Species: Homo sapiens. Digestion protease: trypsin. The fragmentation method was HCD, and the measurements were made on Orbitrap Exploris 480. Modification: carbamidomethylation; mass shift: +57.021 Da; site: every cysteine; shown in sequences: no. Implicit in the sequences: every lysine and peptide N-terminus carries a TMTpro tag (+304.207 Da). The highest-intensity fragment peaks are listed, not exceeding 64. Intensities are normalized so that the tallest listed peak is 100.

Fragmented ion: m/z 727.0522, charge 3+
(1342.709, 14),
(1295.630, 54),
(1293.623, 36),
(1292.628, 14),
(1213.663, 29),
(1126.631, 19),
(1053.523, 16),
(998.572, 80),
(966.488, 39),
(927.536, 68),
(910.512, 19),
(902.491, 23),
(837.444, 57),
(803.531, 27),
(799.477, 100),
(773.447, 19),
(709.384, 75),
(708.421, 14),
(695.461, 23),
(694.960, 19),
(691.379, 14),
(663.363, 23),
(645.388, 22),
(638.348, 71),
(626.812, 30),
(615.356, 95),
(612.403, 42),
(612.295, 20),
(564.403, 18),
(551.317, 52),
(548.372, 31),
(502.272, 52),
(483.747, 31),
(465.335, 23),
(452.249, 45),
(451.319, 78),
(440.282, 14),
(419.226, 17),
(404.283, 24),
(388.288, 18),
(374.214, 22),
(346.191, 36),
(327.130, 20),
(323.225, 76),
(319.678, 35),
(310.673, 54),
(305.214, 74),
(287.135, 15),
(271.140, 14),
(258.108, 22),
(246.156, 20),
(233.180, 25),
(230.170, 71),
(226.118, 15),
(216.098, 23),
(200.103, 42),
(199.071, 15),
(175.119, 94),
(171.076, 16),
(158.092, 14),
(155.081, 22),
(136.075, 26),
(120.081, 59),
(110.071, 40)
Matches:
- M(ox)VSAQESQAQAILQQAR, 99%
Calculated mass: 2178.1388 Da
Precursor error: -1.8 ppm
Cleavages seen: 15 of 16
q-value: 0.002
Source protein: Collagen alpha-1(V) chain (COL5A1, P20908)
Location: 538-554
Measured neutral mass: 2178.135 Da
Explained peaks: 158.092 y1-17 | 175.119 y1 | 200.103 int. AQ | 216.098 int. SQ | 246.156 y2 | 258.108 int. QE | 271.140 int. AQA | 287.135 int. SAQ | 305.214 cleaved tag | 374.214 y3 | 452.249 b1 | 502.272 y4 | 551.317 b2 | 615.356 y5 | 638.348 b3 | 645.388 b4-64 | 691.379 b4-18 | 709.384 b4 | 773.447 b5-64 | 799.477 y7 | 837.444 b5 | 902.491 b6-64 | 910.512 y8-17 | 927.536 y8 | 966.488 b6 | 998.572 y9 | 1053.523 b7 | 1126.631 y10 | 1213.663 y11 | 1342.709 y12